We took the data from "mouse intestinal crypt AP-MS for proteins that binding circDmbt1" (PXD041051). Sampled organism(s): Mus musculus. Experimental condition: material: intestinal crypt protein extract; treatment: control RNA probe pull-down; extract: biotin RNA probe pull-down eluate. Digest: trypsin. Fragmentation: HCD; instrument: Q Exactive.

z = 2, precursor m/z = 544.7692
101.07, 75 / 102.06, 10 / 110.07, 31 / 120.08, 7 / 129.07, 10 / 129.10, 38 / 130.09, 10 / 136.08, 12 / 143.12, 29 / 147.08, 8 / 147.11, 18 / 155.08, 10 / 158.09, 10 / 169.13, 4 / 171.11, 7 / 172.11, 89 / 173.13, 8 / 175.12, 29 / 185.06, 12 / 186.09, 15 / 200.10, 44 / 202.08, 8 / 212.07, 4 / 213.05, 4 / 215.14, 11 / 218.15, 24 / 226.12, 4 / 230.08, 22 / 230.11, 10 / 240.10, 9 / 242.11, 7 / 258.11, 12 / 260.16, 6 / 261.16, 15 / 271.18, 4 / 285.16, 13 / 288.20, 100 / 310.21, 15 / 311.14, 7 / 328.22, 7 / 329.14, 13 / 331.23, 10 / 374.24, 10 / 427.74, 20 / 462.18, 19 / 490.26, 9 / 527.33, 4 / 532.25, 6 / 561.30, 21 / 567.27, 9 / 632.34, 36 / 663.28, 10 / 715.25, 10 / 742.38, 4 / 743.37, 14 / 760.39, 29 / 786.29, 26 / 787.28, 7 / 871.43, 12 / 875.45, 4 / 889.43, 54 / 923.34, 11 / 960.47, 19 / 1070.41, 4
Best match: [+57.0215]-AAEQAASDLR
Probability correct: 0.80
Other possibilities: another sequence or form, probability 0.20
Observed mass: 1087.524 Da
Peaks accounted for: 101.07 a1; 102.06 immonium E; 129.07 b1; 158.09 y1-NH3; 172.11 a2; 175.12 y1; 200.10 b2; 230.11 internal AAS; 240.10 internal EQ-H2O; 258.11 internal EQ; 271.18 y2-NH3; 288.20 y2; 311.14 b3-H2O; 329.14 b3; 490.26 y4; 561.30 y5; 632.34 y6; 742.38 y7-H2O; 743.37 y7-NH3; 760.39 y7; 871.43 y8-H2O; 889.43 y8; 960.47 y9